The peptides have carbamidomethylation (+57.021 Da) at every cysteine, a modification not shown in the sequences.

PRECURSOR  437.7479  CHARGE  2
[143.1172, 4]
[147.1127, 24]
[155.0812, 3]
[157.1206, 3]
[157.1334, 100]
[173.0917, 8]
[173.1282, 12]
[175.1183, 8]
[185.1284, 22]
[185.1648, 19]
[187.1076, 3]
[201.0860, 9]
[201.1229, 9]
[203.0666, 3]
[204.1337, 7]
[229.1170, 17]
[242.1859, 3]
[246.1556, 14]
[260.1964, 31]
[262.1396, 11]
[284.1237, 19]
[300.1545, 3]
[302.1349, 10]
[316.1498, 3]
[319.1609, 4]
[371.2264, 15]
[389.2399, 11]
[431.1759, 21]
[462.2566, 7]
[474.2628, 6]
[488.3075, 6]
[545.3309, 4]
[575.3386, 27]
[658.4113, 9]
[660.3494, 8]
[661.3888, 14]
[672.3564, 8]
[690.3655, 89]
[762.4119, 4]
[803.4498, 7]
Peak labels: 147.1127 y1 +K | 260.1964 y2 +L | 389.2399 y3 +E | 488.3075 y4 +V | 575.3386 y5 +S | 690.3655 y6 +D | 803.4498 y7 +L | 185.1284 b2 +AL | 300.1545 b3 +D | 242.1859 y2-H2O | 371.2264 y3-H2O | 672.3564 y6-H2O | 157.1334 a2 | 187.1076 internal SV | 201.1229 internal LD-CO | 203.0666 internal DS | 229.1170 internal LD | 284.1237 internal DSV-H2O | 302.1349 internal DSV | 316.1498 internal LDS | 431.1759 internal DSVE
Candidate: ALDSVELK, 99%
Molecular formula: C38H67N9O14
Calculated monoisotopic mass: 873.4807 Da
Error: +0.6 ppm
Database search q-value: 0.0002
From protein: Type I restriction-modification system, S subunit (hsdS, Q6MH62)
Position in protein: 379-386
Taxon: Bdellovibrio bacteriovorus
Precursor neutral mass: 873.481 Da
Residues whose order the peaks leave open: none

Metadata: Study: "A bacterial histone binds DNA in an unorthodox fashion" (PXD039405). Sample details: organism: Bdellovibrio bacteriovorus; material: cells; extract: whole cell extract; method: Q Exactive, HCD, 120 min gradient. Proteins were subjected to digestion with trypsin. The peptide ions were fragmented by HCD.